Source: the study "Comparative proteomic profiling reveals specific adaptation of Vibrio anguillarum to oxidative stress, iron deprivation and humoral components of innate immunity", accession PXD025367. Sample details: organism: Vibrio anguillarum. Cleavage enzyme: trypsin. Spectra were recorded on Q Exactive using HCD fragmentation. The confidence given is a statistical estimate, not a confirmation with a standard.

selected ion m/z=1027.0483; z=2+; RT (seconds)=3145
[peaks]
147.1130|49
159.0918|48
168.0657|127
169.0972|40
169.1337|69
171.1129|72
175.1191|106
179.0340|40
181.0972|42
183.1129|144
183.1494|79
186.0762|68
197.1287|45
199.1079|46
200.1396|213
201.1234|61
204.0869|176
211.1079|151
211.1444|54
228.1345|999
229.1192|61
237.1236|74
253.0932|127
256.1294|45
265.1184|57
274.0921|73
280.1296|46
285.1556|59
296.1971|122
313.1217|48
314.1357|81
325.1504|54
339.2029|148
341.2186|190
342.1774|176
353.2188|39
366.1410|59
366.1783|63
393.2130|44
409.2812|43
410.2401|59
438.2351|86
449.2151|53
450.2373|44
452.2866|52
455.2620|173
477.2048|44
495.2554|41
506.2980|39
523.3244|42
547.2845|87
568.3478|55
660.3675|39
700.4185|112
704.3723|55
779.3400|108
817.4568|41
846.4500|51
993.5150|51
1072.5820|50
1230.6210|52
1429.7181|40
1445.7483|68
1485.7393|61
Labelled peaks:
  313.1217 y2 +YM
  779.3400 y6
  1230.6210 y10
  1485.7393 y13 +GPT
  228.1345 b2 +IN
  341.2186 b3 +L
  455.2620 b4 +N
  568.3478 b5 +L
  211.1079 b2-NH3
  438.2351 b4-NH3
  200.1396 a2
  256.1294 int GPT
  285.1556 int NLG
  339.2029 int PIQ
  342.1774 int NLN
  366.1783 int IHD
  452.2866 int PIQI
  704.3723 int PIQIHD
Interpretation: INLNLGPTPIQIHDLTYM
Conf.: fairly high
PTMs: none; Calculated monoisotopic mass: 2052.0714 Da; Precursor error: +5.2 ppm; Backbone bonds with an ion: 7 of 17; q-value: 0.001; Precursor neutral mass: 2052.082 Da